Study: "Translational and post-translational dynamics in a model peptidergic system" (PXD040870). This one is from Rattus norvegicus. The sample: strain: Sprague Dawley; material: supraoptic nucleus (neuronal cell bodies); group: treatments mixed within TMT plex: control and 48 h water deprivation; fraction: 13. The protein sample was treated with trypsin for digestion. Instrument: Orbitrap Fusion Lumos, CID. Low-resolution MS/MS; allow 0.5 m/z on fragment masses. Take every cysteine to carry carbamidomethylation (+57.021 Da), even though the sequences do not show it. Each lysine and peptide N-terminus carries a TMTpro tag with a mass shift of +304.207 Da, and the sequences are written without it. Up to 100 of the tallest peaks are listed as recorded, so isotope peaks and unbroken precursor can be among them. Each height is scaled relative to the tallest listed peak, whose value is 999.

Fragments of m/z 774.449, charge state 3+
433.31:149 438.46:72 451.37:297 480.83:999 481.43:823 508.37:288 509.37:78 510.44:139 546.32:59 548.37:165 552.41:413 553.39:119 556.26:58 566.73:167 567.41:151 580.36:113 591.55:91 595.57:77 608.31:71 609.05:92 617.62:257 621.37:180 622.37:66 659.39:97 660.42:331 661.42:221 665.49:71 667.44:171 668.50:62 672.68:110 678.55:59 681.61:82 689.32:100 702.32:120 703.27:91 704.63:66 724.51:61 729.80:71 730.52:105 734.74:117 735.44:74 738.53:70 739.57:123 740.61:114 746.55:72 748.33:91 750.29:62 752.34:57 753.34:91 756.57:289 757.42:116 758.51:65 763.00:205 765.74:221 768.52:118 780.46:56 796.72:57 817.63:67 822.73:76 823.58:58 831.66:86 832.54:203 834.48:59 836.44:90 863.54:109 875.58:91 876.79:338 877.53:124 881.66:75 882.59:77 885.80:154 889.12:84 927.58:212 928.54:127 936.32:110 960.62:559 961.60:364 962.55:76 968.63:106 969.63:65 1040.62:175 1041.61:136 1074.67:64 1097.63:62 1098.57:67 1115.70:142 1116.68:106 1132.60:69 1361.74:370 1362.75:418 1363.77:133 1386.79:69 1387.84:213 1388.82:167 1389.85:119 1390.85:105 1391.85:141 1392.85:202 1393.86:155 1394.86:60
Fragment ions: 451.37: y1+ +K | 552.41: y2+ +T | 665.49: y3+ +I | 863.54: y5+ +PT | 960.62: y6+ +P | 480.83: y6++ | 595.57: y8++ +TQ | 831.66: y12++ | 660.42: b3+ +IEI | 1132.60: b7+ | 566.73: b7++ | 617.62: b8++ +T | 1361.74: b9+ +Q | 681.61: b9++ | 936.32: b14++ | 433.31: y1-H2O+ | 608.31: b8-H2O++ | 876.79: b13-H2O++ | 768.52: p-H2O+++ | 553.39: y2+ isotope | 961.60: y6+ isotope
Top hit: IEIPM(ox)DLTQPPTITK, high, 95%
Modifications: oxidation on M5
Molecular formula: C92[13C]14H179N19[15N]4O31S
Theoretical neutral mass: 2320.3209 Da
Backbone bonds with an ion: 8 of 14
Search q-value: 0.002
Measured neutral mass: 2320.325 Da
Cleavage: one end was not made by the enzyme